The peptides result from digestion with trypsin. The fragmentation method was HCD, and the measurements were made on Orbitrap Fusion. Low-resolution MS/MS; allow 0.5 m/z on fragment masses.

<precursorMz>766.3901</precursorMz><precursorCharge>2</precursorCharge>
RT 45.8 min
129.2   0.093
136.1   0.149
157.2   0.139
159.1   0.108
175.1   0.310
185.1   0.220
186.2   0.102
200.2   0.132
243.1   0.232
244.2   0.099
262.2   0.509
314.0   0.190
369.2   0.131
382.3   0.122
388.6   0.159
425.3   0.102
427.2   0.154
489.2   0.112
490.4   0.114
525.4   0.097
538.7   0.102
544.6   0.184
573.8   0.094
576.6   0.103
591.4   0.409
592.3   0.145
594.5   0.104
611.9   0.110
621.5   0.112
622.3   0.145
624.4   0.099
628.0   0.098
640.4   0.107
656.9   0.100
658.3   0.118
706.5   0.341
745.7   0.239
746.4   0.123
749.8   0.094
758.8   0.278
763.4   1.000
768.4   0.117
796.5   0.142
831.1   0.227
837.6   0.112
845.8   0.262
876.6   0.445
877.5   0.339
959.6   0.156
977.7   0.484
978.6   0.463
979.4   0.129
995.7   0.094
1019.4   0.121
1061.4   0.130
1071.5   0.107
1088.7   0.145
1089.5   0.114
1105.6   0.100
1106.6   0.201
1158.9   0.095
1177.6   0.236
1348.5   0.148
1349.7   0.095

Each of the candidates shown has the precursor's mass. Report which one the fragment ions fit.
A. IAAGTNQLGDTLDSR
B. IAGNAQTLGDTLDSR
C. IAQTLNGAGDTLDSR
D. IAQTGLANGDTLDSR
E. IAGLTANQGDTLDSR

The answer is B, IAGNAQTLGDTLDSR.

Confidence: 99%
Fragment annotation: 157.2 = a2 or y1-H2O | 175.1 = y1 | 185.1 = b2 | 262.2 = y2 | 382.3 = y7++ | 427.2 = b5 | 489.2 = y9++ | 490.4 = y4 | 591.4 = y5 | 592.3 = y5 M+1 | 706.5 = y6 | 746.4 = y7-NH3 | 763.4 = y7 | 876.6 = y8 | 959.6 = y9-H2O | 977.7 = y9 | 1105.6 = y10